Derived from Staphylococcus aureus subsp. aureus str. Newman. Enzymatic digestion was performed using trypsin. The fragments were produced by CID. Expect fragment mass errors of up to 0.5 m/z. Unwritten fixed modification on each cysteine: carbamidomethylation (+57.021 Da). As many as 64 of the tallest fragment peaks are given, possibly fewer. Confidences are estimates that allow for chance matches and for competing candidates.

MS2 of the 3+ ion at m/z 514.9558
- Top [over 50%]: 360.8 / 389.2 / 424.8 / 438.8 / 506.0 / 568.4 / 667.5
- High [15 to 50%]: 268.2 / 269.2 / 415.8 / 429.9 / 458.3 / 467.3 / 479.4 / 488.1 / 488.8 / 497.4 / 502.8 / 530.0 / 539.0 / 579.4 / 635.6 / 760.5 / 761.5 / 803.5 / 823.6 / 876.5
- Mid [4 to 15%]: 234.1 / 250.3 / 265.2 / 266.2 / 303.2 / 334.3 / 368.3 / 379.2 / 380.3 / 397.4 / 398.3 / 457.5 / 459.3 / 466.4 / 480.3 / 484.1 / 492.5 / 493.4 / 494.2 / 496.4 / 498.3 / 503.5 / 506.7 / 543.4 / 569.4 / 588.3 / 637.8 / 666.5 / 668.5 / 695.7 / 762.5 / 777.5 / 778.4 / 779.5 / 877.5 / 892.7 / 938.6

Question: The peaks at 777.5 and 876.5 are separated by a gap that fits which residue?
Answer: The gap comes to 99.0. The residue that fits is valine (V), residue mass 99.1.

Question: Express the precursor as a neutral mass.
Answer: Result 1541.846 Da; calc: (m/z − 1.00728) × 3.

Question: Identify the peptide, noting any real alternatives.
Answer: R[Label:13C(6)15N(4)]PGHFDGVVTVVNK[Label:13C(6)15N(2)] [99%]

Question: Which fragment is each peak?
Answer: 269.2 y2; 334.3 y6^2; 360.8 b6^2; 368.3 y3; 380.3 b7-H2O^2; 389.2 b7^2; 429.9 b8-H2O^2; 438.8 b8^2; 458.3 b4; 459.3 b4+i; 467.3 y4; 479.4 b9-H2O^2; 488.1 b9^2; 530.0 b10-H2O^2; 539.0 b10^2; 543.4 y10^2; 568.4 y5; 569.4 y5+i; 579.4 b11-H2O^2; 588.3 b5-NH3 or b11^2; 637.8 b12^2; 667.5 y6; 668.5 y6+i; 777.5 b7; 823.6 y8; 876.5 b8; 877.5 b8+i; 938.6 y9

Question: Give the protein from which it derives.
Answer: Pantothenate synthetase (panC, A6QK85), residues 122 to 135.

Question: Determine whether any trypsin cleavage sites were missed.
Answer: The peptide contains none.